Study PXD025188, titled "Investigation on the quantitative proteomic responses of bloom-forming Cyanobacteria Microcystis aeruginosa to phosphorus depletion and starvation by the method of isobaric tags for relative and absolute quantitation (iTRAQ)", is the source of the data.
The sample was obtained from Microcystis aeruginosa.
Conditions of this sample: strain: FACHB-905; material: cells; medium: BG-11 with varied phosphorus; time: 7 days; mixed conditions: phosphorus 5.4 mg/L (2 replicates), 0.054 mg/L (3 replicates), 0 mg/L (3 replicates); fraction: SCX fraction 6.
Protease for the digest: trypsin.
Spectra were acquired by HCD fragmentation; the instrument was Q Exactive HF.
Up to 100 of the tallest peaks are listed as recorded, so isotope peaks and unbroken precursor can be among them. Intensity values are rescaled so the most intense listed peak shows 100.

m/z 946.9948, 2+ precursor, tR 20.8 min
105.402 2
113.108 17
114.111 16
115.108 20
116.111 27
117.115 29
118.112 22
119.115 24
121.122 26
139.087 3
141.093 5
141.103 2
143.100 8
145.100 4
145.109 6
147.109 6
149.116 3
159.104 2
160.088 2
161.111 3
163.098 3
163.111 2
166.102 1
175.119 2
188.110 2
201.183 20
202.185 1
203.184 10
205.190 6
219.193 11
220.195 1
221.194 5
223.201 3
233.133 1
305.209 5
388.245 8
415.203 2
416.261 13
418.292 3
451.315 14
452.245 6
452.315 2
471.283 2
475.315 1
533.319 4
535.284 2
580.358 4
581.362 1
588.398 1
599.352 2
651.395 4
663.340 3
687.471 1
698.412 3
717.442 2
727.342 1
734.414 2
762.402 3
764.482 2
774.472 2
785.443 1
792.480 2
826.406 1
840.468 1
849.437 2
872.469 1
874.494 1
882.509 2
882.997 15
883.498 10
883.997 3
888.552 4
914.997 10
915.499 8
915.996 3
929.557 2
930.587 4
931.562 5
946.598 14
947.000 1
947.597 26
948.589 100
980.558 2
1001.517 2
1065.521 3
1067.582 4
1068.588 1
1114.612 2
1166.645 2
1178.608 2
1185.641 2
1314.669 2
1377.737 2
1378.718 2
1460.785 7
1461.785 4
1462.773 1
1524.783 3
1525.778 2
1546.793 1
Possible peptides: {"[iTRAQ8plex]-M[Oxidation]M[Oxidation]QVSSELAEK[iTRAQ8plex]": "probable, 90%"}
Molecular formula: C65[13C]14H137N19[15N]2O27S2
Precursor mass error: -5.0 ppm
Backbone bonds with an ion: 8 of 10
From protein: Nucleoside diphosphate kinase (ndk, B0JHT4)
Protein positions: 37-47
Taxon: Microcystis aeruginosa
Neutral mass: 1891.975 Da
Order taken from the database: M2-Q3, S6-E7
Peak labels:
ion	m/z
y_1+ +K[iTRAQ8plex]	451.315
y_2+ +E	580.358
y_3+ +A	651.395
y_4+ +L	764.482
y_6+ +SE	980.558
y_7+ +S	1067.582
y_8+ +V	1166.645
b_1+ +[iTRAQ8plex]-M[Oxidation]	452.245
b_3+ +M[Oxidation]Q	727.342
b_4+ +V	826.406
y_10-CH4SO+	1377.737
b_2-CH4SO+	535.284
b_3-CH4SO+	663.340
b_5-CH4SO+	849.437
parent-CH4SO++	914.997
parent++	947.000
intact tag	305.209
tag reporter	113.108
tag reporter	114.111
tag reporter	115.108
tag reporter	116.111
tag reporter	117.115
tag reporter	118.112
tag reporter	119.115
tag reporter	121.122
y_1+ isotope	452.315
y_2+ isotope	581.362
parent-CH4SO++ isotope	915.499
parent-CH4SO++ 2nd isotope	915.996
y_7+ isotope	1068.588